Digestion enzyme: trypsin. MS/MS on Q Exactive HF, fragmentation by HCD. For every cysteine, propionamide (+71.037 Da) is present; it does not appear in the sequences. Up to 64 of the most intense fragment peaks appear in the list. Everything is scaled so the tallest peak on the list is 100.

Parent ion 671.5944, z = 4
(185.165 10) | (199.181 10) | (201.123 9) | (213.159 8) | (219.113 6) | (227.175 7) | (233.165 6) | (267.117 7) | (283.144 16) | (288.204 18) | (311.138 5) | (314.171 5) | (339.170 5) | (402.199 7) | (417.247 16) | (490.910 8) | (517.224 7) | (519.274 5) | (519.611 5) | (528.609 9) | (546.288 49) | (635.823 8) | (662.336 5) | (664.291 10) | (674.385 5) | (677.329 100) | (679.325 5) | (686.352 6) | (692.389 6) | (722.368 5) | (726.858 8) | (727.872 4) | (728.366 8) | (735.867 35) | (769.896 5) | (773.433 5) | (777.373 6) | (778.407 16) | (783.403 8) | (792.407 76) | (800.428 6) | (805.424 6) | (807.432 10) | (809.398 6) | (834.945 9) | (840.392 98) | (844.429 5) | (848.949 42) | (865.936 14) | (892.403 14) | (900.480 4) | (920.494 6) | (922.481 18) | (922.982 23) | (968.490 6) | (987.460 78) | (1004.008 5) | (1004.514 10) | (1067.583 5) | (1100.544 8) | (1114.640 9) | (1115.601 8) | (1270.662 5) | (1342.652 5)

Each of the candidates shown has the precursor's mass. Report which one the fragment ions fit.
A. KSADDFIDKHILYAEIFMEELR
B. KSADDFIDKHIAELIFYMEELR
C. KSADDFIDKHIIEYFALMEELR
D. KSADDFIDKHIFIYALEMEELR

Answer: B
Matches among the b and y ions: 13 for A, 23 for B, 13 for C and 13 for D.

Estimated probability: 99%
Peak labels:
y2 288.204
y3 417.247
y4 546.288
y5 677.329
y5^2 339.170
y6 840.392
y7 987.460
y8 1100.544
y10 1342.652
b4 402.199
b5 517.224
b6 664.291
b7 777.373
b8 892.403
b11 1270.662
b11^2 635.823
b13^2 735.867
b13^3 490.910
b14^2 792.407
b14^3 528.609
b15^2 848.949
b16^2 922.481
b17^2 1004.008
b12-18^2 662.336
b13-18^2 726.858
b14-18^2 783.403
internal LI-28 199.181
internal LI 227.175
internal FY-28 283.144
internal FY 311.138
internal IAE 314.171
b16^2 M+1 922.982
b17^2 M+1 1004.514